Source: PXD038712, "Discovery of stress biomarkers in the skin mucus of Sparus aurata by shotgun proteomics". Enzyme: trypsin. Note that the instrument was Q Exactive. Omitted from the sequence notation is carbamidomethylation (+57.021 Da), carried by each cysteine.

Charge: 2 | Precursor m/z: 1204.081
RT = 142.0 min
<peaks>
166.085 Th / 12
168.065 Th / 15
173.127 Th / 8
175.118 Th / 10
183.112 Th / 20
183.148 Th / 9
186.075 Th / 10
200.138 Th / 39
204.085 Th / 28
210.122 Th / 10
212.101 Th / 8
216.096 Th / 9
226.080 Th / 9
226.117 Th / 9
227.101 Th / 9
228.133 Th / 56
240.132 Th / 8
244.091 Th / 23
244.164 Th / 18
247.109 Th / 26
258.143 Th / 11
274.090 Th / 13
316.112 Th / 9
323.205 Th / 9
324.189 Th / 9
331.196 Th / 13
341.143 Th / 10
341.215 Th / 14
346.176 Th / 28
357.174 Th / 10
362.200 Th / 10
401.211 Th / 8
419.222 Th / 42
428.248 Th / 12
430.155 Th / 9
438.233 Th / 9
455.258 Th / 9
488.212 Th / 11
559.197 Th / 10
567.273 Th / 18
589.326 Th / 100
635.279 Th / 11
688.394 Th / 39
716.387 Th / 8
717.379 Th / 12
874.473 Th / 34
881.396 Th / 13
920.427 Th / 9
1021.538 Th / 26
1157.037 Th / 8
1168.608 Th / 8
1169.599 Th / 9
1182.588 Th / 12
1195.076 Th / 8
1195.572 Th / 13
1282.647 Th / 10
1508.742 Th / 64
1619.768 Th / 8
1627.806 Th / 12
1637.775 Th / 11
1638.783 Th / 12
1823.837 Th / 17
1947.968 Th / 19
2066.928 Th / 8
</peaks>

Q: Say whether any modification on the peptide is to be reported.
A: No modification to report.

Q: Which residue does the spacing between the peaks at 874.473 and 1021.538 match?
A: Gap 147.065: phenylalanine (F), residue mass 147.068.

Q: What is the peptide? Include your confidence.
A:
- QVINEGEEPENFFWVGIGSQK, secure

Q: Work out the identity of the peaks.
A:
| m/z | ion |
|---|---|
| 589.326 | y6 |
| 1508.742 | y13 |
| 228.133 | b2 |
| 419.222 | y4 |
| 200.138 | a2 |
| 688.394 | y7 |
| 874.473 | y8 |
| 1021.538 | y9 |
| 244.091 | int. NE |
| 567.273 | b5-NH3 |
| 1823.837 | y16 |
| 341.215 | b3 |
| 1195.572 | precursor-H2O(2+) M+1 |
| 881.396 | b8-H2O |
| 1638.783 | y14 M+1 |
| 258.143 | y2-NH3 |
| 488.212 | int. PENF |
| 635.279 | int. PENFF |
| 1637.775 | y14 |
| 362.200 | y3 |
| 357.174 | int. INE |
| 210.122 | b2-H2O |
| 1282.647 | y11 |
| 341.143 | int. PEN |
| 455.258 | b4 |
| 227.101 | int. EP |
| 430.155 | int. NEGE |
| 216.096 | int. SQ |
| 438.233 | b4-NH3 |
| 226.080 | int. NE-H2O |
| 324.189 | b3-NH3 |
| 323.205 | b3-H2O |
| 316.112 | int. EGE |
| 1168.608 | y10 |
| 1619.768 | y14-H2O |
| 1195.076 | precursor-H2O(2+) |
| 2066.928 | y18 |
| 401.211 | y4-H2O |

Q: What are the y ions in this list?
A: y3, y4, y6, y7, y8, y9, y10, y11, y13, y14, y16 and y18.

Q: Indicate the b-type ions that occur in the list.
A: b2, b3 and b4.

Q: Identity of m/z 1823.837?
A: That's y16 at m/z 1823.837, in other words the last 16 residues (GEEPENFFWVGIGSQK), charge 1+.